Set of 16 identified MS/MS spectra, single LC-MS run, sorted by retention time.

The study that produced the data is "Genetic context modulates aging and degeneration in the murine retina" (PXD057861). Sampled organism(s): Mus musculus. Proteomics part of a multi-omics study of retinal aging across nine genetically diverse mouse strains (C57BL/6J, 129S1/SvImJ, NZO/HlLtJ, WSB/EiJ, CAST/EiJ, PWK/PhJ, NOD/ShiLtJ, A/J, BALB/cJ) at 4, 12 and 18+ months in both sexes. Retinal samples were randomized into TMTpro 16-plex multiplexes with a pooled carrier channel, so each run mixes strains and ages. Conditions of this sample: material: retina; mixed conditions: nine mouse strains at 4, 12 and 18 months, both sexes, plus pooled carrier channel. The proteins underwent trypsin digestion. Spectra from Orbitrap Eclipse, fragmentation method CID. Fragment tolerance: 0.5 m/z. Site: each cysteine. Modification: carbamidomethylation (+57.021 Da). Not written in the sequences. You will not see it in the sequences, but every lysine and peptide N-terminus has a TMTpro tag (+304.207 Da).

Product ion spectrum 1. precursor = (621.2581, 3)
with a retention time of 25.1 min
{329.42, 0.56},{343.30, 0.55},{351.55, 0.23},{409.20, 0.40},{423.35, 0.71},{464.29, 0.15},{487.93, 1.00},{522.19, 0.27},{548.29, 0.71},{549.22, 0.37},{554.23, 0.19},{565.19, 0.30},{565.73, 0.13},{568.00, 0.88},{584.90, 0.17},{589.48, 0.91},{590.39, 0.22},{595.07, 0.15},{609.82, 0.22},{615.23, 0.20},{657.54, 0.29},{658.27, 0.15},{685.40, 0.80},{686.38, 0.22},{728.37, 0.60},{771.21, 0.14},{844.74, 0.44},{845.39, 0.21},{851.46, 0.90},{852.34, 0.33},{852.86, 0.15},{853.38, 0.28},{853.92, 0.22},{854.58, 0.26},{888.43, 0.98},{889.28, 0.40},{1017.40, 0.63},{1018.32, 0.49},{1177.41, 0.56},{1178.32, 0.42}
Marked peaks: 464.29: y3 | 565.19: y4 | 728.37: y5 | 888.43: y6 | 1017.40: y7 | 1177.41: y8 | 589.48: y8(2+) | 548.29: b2 | 685.40: b3 | 343.30: b3(2+) | 845.39: b4 | 423.35: b4(2+) | 487.93: b5(2+) | 568.00: b6(2+) | 844.74: b10(2+) | 615.23: precursor-H2O(3+) | 686.38: b3+i | 889.28: y6+i | 1018.32: y7+i | 1178.32: y8+i
Assignment: NEHCECYTCER
Reliability: 0.99
Could also be: none close
Modified residues: only the fixed ones | Precursor mass error: +0.6 ppm | Intensity explained: 66% | Taxon: Mus musculus | Observed mass: 1860.752 Da

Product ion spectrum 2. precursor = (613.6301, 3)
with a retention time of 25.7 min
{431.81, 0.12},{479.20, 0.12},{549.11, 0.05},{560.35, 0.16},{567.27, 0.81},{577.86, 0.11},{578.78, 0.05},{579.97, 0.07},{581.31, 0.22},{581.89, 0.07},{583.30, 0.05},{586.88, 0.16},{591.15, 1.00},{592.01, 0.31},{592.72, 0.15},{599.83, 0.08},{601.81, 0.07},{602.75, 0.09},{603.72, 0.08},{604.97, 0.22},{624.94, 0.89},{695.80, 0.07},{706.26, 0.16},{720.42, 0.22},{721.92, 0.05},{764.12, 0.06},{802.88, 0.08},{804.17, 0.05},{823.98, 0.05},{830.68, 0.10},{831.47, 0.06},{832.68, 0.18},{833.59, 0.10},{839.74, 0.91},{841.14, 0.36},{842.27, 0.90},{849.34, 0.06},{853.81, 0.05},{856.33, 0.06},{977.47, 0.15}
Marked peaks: 479.20: y4 | 720.42: y6 | 849.34: y7 | 977.47: y8 | 567.27: y9(2+) | 624.94: y10(2+) | 591.15: b4 | 706.26: b5 | 431.81: b6(2+) | 560.35: b8(2+) | 832.68: b13(2+) | 823.98: b13-H2O(2+) | 592.01: b4+i
Assignment: GGGDDRQELQGCSR
Reliability: 0.99
Could also be: none close
Modified residues: only the fixed ones | Precursor mass error: +1.3 ppm | Intensity explained: 49% | Observed mass: 1837.868 Da

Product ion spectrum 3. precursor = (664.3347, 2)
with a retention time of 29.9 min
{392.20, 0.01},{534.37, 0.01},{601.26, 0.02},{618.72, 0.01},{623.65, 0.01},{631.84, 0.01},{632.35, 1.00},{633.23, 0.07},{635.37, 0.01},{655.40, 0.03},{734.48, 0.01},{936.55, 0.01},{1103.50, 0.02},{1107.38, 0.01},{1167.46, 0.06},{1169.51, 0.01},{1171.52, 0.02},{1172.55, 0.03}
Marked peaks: 734.48: b5 | 655.40: precursor-H2O(2+)
Assignment: SAAEAQGM(+15.99)SR
Reliability: 0.90
Could also be: none close
Modified residues: oxidation on M8 | Precursor mass error: +2.0 ppm | Intensity explained: 3% | Taxon: Mus musculus | Observed mass: 1326.655 Da

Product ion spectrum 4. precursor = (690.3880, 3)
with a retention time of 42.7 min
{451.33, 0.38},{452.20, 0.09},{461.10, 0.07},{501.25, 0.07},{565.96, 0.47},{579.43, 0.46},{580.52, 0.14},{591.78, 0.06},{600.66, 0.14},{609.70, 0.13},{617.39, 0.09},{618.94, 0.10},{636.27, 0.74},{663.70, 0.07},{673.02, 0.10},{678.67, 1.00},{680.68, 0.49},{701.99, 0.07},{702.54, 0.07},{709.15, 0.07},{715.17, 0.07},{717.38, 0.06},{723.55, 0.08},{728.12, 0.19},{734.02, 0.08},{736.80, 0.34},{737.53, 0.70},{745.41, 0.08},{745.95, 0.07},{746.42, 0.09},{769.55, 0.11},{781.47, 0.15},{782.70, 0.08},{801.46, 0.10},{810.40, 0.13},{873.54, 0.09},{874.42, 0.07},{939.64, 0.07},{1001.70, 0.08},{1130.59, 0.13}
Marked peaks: 451.33: y1 | 579.43: y2 | 781.47: y4 | 939.64: y6 | 617.39: b4 | 745.41: b5 | 873.54: b6 | 1001.70: b7 | 501.25: b7(2+) | 1130.59: b8 | 565.96: b8(2+) | 609.70: b9(2+) | 745.95: b12(2+) | 810.40: b13(2+) | 736.80: b12-H2O(2+) | 452.20: y1+i | 580.52: y2+i
Assignment: AVAAQQQESATTQK
Reliability: 0.99
Could also be: none close
Modified residues: only the fixed ones | Precursor mass error: +0.6 ppm | Intensity explained: 39% | Taxon: Mus musculus | Observed mass: 2068.142 Da

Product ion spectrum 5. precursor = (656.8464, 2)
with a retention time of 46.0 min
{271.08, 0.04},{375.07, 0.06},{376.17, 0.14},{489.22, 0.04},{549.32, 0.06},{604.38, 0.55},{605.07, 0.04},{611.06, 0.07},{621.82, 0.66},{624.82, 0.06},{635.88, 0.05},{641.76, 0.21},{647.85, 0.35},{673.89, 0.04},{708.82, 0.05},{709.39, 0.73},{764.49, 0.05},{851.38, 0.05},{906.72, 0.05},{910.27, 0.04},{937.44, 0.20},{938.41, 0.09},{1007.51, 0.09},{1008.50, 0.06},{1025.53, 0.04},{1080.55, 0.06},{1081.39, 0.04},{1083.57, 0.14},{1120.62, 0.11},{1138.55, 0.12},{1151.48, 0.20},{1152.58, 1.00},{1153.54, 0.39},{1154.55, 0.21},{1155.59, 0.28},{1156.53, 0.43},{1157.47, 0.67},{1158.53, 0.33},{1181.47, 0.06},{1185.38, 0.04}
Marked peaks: 549.32: y5 | 709.39: y6 | 937.44: y8 | 376.17: b1 | 489.22: b2 | 604.38: b3 | 764.49: b4 | 851.38: b5 | 1025.53: b7 | 1138.55: b8 | 271.08: y2-NH3 | 1007.51: b7-H2O | 1120.62: b8-H2O | 647.85: precursor-H2O(2+)
Assignment: ALDCSSSIR
Reliability: 0.99
Could also be: none close
Modified residues: only the fixed ones | Precursor mass error: +0.4 ppm | Intensity explained: 33% | Taxon: Mus musculus | Observed mass: 1311.678 Da

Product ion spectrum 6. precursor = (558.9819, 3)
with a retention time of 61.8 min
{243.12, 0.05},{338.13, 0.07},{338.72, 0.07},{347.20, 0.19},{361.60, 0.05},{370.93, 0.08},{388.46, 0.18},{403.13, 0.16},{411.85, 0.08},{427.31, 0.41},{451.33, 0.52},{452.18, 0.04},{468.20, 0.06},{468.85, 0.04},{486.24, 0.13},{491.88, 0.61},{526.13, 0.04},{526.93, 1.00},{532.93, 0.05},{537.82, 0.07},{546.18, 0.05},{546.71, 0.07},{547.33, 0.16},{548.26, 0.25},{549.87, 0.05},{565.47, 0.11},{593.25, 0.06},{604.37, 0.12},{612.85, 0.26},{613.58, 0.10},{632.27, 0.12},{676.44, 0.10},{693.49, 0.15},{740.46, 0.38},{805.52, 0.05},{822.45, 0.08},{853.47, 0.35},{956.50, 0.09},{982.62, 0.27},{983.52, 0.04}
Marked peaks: 451.33: y1 | 565.47: y2 | 693.49: y3 | 347.20: y3(2+) | 822.45: y4 | 411.85: y4(2+) | 468.20: y5(2+) | 593.25: b3 | 740.46: b4 | 370.93: b4(2+) | 853.47: b5 | 427.31: b5(2+) | 982.62: b6 | 491.88: b6(2+) | 612.85: b8(2+) | 676.44: y3-NH3 | 805.52: y4-NH3 | 532.93: y6-H2O(2+) | 452.18: y1+i | 983.52: b6+i
Assignment: NSSFLEQNK
Reliability: 0.99
Could also be: none close
Modified residues: only the fixed ones | Precursor mass error: +0.3 ppm | Intensity explained: 57% | Observed mass: 1673.924 Da

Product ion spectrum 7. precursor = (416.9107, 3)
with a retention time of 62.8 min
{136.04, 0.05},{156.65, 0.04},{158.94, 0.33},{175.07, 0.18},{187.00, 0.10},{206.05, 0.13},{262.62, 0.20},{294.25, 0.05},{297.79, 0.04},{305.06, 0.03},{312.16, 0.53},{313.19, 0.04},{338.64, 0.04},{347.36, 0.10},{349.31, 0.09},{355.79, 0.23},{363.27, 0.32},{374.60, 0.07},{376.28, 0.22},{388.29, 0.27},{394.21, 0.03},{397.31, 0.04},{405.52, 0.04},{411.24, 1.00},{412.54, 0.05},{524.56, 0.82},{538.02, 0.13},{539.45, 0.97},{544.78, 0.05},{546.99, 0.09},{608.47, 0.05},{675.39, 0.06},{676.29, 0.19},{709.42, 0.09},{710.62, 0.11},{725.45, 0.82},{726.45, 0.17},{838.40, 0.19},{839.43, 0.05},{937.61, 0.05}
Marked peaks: 175.07: y1 | 312.16: y2 | 156.65: y2(2+) | 411.24: y3 | 206.05: y3(2+) | 524.56: y4 | 262.62: y4(2+) | 710.62: y5 | 355.79: y5(2+) | 376.28: b1 | 539.45: b2 | 725.45: b3 | 363.27: b3(2+) | 838.40: b4 | 937.61: b5 | 538.02: b6(2+) | 294.25: y2-H2O | 394.21: y3-NH3 | 136.04: Imm-Y | 158.94: Imm-W | 726.45: b3+i | 839.43: b4+i
Assignment: AYWLVHR
Reliability: 0.99
Could also be: none close
Modified residues: only the fixed ones | Precursor mass error: +0.2 ppm | Intensity explained: 82% | Taxon: Mus musculus | Observed mass: 1247.710 Da

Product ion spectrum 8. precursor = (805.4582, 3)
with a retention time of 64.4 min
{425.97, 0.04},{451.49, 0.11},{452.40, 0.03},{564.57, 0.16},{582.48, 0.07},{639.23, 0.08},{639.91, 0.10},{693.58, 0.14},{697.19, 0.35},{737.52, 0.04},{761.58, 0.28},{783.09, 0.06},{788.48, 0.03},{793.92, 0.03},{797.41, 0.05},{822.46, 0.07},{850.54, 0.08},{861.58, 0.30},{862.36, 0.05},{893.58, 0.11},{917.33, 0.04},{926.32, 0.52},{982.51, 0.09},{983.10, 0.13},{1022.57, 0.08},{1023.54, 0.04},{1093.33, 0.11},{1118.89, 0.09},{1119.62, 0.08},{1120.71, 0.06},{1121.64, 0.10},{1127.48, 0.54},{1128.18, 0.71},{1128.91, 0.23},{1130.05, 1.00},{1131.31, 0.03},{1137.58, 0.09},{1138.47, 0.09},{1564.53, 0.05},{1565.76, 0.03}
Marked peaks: 451.49: y1 | 564.57: y2 | 693.58: y3 | 822.46: y4 | 893.58: y5 | 1022.57: y6 | 1137.58: y7 | 783.09: y11(2+) | 737.52: b1 | 850.54: b2 | 425.97: b2(2+) | 639.23: b6(2+) | 697.19: b7(2+) | 761.58: b8(2+) | 797.41: b9(2+) | 861.58: b10(2+) | 926.32: b11(2+) | 982.51: b12(2+) | 1119.62: y7-H2O | 452.40: y1+i | 1023.54: y6+i | 1120.71: y7-H2O+i
Assignment: KLPSQDDEAEELK
Reliability: 0.99
Could also be: none close
Modified residues: only the fixed ones | Precursor mass error: +0.2 ppm | Intensity explained: 46% | Taxon: Mus musculus | Observed mass: 2413.353 Da

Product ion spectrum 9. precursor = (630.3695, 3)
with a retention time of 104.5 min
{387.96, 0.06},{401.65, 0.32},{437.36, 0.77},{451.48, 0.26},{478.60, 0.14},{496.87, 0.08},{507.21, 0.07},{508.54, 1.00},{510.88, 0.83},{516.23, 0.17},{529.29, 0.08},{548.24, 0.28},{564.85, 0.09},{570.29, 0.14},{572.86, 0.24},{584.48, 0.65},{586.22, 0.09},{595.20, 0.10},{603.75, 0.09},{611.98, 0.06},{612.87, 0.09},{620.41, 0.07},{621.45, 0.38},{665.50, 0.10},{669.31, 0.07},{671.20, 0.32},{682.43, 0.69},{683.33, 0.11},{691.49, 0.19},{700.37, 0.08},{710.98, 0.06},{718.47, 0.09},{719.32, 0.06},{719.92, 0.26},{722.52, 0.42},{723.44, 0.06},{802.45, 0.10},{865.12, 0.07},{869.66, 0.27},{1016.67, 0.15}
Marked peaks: 451.48: y1 | 508.54: y2 | 621.45: y3 | 722.52: y4 | 869.66: y5 | 1016.67: y6 | 612.87: y8(2+) | 665.50: b3 | 802.45: b4 | 437.36: b5(2+) | 510.88: b6(2+) | 584.48: b7(2+) | 691.49: b9(2+) | 719.92: b10(2+) | 682.43: b9-H2O(2+) | 710.98: b10-H2O(2+) | 723.44: y4+i
Assignment: NVFHAFFTIGK
Reliability: 0.99
Could also be: none close
Modified residues: only the fixed ones | Precursor mass error: +0.5 ppm | Intensity explained: 68% | Taxon: Mus musculus | Observed mass: 1888.087 Da

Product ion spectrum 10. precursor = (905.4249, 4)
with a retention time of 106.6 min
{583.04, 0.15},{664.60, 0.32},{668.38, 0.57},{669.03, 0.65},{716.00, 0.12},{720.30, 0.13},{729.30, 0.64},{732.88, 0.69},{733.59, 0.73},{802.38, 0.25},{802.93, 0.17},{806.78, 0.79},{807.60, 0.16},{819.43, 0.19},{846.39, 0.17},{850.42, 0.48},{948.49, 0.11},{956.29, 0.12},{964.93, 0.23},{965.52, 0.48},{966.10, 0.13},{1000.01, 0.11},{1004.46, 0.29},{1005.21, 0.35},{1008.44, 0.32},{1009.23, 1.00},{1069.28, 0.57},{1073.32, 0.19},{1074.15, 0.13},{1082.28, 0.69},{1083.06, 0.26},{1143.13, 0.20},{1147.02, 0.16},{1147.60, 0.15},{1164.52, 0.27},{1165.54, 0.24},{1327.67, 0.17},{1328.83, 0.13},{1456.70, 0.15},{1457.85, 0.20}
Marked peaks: 668.38: y9(2+) | 732.88: y10(2+) | 964.93: y14(2+) | 1008.44: y15(2+) | 1082.28: y16(2+) | 1147.02: y17(2+) | 1457.85: y22(2+) | 819.43: b5 | 948.49: b6 | 1164.52: b8 | 1327.67: b9 | 1456.70: b10 | 1004.46: b15(2+) | 1147.60: b8-NH3 | 1069.28: b16-H2O(2+) | 802.38: b5-NH3 or b11(2+) | 1165.54: b8+i | 1328.83: b9+i
Assignment: TALDNETDYEFSDDSFEPVSMEFHGK
Reliability: 0.90
Could also be: none close
Modified residues: only the fixed ones | Precursor mass error: +1.8 ppm | Intensity explained: 42% | Taxon: Mus musculus | Observed mass: 3617.670 Da

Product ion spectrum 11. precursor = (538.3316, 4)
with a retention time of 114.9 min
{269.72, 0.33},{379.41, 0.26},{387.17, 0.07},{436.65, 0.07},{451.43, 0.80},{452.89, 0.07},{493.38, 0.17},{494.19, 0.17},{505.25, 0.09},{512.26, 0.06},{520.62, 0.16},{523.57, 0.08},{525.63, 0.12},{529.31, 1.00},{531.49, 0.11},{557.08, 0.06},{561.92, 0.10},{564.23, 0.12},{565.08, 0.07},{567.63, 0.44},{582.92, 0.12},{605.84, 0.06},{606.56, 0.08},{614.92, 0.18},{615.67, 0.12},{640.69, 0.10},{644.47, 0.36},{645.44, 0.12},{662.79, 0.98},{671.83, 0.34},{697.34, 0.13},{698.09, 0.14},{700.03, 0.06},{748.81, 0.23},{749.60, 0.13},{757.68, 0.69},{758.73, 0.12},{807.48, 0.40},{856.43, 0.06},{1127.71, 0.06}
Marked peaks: 451.43: y1 | 269.72: y2(2+) | 512.26: y7(2+) | 640.69: y10(2+) | 697.34: y11(2+) | 531.49: b2 | 644.47: b3 | 379.41: b4(2+) | 436.65: b5(2+) | 493.38: b6(2+) | 529.31: b7(2+) | 1127.71: b8 | 614.92: b9(2+) | 671.83: b10(2+) | 700.03: b11(2+) | 807.48: b13(2+) | 605.84: b9-H2O(2+) | 662.79: b10-H2O(2+) | 748.81: b12-H2O(2+) | 757.68: b4 or b12(2+) | 645.44: b3+i
Assignment: LLLINNAATLGDVSK
Reliability: 0.99
Could also be: none close
Modified residues: only the fixed ones | Precursor mass error: +0.3 ppm | Intensity explained: 74% | Taxon: Mus musculus | Observed mass: 2149.297 Da

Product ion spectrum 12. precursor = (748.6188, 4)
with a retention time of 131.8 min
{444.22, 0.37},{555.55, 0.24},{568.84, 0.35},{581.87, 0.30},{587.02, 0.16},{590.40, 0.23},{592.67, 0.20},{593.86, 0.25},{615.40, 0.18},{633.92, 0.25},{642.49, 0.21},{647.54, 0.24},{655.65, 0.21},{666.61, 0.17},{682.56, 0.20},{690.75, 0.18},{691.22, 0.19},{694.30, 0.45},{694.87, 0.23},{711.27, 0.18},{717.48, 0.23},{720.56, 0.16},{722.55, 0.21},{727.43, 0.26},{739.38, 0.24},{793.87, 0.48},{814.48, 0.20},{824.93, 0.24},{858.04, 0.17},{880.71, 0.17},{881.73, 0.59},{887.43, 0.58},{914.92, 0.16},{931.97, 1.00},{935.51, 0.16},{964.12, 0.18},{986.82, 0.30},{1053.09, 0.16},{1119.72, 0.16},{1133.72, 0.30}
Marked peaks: 691.22: y6 | 887.43: y8 | 444.22: y8(2+) | 581.87: y10(2+) | 694.30: y12(2+) | 881.73: y15(2+) | 931.97: y16(2+) | 793.87: b11-H2O(2+) | 964.12: b14-H2O(2+)
Assignment: ILDELLQTCVDPQDCPVCEVAGR
Reliability: 0.90
Could also be: none close
Modified residues: only the fixed ones | Precursor mass error: -0.4 ppm | Intensity explained: 38% | Taxon: Mus musculus | Observed mass: 2990.446 Da

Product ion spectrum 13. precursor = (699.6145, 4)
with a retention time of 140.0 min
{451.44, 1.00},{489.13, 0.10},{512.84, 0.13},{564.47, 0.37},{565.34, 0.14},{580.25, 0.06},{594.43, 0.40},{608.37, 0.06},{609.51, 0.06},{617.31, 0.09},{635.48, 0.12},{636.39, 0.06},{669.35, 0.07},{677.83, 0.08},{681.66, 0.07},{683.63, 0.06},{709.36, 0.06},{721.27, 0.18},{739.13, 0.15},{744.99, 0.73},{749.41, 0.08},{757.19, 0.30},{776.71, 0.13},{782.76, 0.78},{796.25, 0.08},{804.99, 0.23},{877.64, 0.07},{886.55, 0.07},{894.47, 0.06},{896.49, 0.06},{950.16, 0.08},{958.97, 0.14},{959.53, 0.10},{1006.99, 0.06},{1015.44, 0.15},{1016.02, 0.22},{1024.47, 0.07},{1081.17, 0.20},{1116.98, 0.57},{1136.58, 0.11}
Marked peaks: 451.44: y1 | 564.47: y2 | 635.48: y3 | 804.99: y11(2+) | 886.55: y12(2+) | 749.41: b4 | 896.49: b5 | 1024.47: b6 | 512.84: b6(2+) | 594.43: b7(2+) | 709.36: b9(2+) | 894.47: b12(2+) | 958.97: b13(2+) | 1081.17: b15(2+) | 1116.98: b16(2+) | 877.64: y12-H2O(2+) | 757.19: b10-H2O(2+) | 950.16: b13-H2O(2+) | 1015.44: b14(2+) or y14-H2O(2+) | 1136.58: y16-NH3(2+) or y16-H2O(2+) | 565.34: y2+i | 636.39: y3+i
Assignment: SDLEM(+15.99)QYETLQEELMALK
Reliability: 0.90
Could also be: none close
Modified residues: oxidation on M5 | Precursor mass error: +0.8 ppm | Intensity explained: 59% | Taxon: Homo sapiens | Observed mass: 2794.429 Da

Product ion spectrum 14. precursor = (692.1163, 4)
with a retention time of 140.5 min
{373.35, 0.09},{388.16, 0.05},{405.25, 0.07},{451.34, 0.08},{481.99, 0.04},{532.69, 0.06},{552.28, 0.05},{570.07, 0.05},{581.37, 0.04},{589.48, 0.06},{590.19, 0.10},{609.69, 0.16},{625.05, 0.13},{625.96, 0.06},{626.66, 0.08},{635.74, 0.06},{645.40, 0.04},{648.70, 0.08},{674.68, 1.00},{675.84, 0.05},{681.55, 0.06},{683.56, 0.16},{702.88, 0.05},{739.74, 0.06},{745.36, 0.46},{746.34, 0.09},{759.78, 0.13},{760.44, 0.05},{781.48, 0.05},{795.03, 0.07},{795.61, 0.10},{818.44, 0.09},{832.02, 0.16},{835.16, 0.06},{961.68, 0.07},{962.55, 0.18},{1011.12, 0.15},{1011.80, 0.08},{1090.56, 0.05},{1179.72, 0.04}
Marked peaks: 405.25: y3 | 745.36: y6 | 373.35: y6(2+) | 589.48: y7(2+) | 625.05: y8(2+) | 681.55: y9(2+) | 832.02: y11(2+) | 581.37: b2 | 702.88: b8(2+) | 759.78: b9(2+) | 795.03: b10(2+) | 1011.12: b11(2+) | 674.68: b11(3+) | 388.16: y3-NH3 | 781.48: a4 | 746.34: y6+i
Assignment: EFLDFFWDIAKPDQETR
Reliability: 0.99
Could also be: none close
Modified residues: only the fixed ones | Precursor mass error: +0.1 ppm | Intensity explained: 59% | Taxon: Mus musculus | Observed mass: 2764.436 Da

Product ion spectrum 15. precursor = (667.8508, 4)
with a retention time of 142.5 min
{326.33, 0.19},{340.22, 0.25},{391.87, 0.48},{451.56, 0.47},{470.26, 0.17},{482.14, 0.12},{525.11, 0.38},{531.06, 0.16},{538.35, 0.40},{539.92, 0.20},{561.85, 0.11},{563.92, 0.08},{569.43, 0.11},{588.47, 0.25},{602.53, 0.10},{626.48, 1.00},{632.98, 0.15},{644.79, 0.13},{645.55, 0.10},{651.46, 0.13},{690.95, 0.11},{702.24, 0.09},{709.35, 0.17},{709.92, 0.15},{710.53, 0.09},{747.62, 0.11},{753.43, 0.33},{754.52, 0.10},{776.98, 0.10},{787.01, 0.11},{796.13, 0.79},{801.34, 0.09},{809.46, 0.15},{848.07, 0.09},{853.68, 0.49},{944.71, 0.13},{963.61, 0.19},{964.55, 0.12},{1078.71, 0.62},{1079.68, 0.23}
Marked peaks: 451.56: y1 | 538.35: y2 | 391.87: y4(2+) | 626.48: y8(2+) | 690.95: y9(2+) | 747.62: y10(2+) | 796.13: y11(2+) | 853.68: y12(2+) | 753.43: b3 | 963.61: b5 | 1078.71: b6 | 644.79: b8(2+) | 709.35: b9(2+) | 754.52: b3+i | 964.55: b5+i | 1079.68: b6+i
Assignment: WFDPLDPLEPEQDPFSK
Reliability: 0.99
Could also be: none close
Modified residues: only the fixed ones | Precursor mass error: +0.9 ppm | Intensity explained: 62% | Taxon: Mus musculus | Observed mass: 2667.374 Da

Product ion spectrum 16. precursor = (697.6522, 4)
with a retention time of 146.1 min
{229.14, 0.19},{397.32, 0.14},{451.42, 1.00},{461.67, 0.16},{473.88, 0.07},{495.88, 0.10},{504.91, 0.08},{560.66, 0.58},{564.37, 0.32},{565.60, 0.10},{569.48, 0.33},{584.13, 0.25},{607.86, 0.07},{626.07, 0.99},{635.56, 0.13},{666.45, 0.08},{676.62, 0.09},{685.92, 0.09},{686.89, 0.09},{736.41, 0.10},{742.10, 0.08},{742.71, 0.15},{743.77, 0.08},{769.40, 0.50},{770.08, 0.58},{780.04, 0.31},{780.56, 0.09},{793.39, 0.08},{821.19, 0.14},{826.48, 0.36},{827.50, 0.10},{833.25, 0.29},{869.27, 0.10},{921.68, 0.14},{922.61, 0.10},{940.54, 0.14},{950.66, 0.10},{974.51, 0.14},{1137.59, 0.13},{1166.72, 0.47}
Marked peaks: 451.42: y1 | 564.37: y2 | 635.56: y3 | 950.66: y6 | 769.40: y11(2+) | 826.48: y12(2+) | 793.39: b4 | 397.32: b4(2+) | 921.68: b5 | 504.91: b6(2+) | 1137.59: b7 | 569.48: b7(2+) | 626.07: b8(2+) | 869.27: b12(2+) | 676.62: b3-H2O | 666.45: a3 | 922.61: b5+i
Assignment: ELFVQSEIFPLETPAFAIK
Reliability: 0.90
Could also be: none close
Modified residues: only the fixed ones | Precursor mass error: +1.5 ppm | Intensity explained: 52% | Taxon: Mus musculus | Observed mass: 2786.580 Da